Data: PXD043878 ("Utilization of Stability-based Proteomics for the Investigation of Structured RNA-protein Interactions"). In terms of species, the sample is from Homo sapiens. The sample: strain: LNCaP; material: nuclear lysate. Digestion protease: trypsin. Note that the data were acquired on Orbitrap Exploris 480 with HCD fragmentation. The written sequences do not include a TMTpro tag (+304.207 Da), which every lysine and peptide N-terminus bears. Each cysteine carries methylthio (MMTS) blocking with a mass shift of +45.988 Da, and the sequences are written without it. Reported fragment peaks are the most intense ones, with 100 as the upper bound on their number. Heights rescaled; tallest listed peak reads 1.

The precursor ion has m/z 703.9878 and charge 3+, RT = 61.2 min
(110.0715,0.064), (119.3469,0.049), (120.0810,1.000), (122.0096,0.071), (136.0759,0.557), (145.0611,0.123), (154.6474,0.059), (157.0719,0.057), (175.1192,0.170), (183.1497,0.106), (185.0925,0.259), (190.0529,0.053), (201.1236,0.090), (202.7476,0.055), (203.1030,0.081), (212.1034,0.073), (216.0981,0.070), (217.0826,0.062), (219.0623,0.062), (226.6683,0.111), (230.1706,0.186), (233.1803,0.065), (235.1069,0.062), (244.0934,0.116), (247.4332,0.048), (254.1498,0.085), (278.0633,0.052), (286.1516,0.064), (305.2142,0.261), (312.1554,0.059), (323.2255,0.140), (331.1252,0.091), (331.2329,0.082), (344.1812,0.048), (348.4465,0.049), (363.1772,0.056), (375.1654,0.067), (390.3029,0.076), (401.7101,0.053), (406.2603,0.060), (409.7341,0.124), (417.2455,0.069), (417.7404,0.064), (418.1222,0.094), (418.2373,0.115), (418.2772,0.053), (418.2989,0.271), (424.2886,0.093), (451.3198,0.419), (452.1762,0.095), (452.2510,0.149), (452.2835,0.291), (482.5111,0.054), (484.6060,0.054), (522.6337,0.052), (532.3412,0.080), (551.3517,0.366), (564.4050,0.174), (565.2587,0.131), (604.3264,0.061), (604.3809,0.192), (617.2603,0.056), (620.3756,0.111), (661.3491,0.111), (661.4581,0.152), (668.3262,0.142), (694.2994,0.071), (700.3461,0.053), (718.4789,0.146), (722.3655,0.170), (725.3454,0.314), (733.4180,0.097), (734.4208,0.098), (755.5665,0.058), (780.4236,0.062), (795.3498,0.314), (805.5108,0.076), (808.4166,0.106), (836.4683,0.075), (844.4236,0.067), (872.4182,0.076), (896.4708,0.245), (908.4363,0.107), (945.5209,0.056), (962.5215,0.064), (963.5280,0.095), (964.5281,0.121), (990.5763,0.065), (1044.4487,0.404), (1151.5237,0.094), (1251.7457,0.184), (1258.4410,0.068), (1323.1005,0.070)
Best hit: M(+15.99)TN(+0.98)GFSGADLTEICQR (confident)
Mods: oxidation on M1 and deamidation on N3 | Theoretical neutral mass: 2108.9502 Da | Intensity explained: 31% | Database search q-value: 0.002 | Protein's organism: Homo sapiens | Observed mass: 2108.942 Da
Labelled peaks: 120.0810 immonium F | 175.1192 y1 | 216.0981 internal SGA | 244.0934 internal GAD | 286.1516 y2-17 | 305.2142 tag ion | 331.1252 internal SGAD | 344.1812 internal LTE | 452.1762 y3 | 452.2510 b1 | 565.2587 y4 | 604.3264 b3-64 | 661.3491 b4-64 | 668.3262 b3 | 694.2994 y5 | 725.3454 b4 | 795.3498 y6 | 808.4166 b5-64 | 844.4236 a5 | 872.4182 b5 | 908.4363 y7 | 1151.5237 y10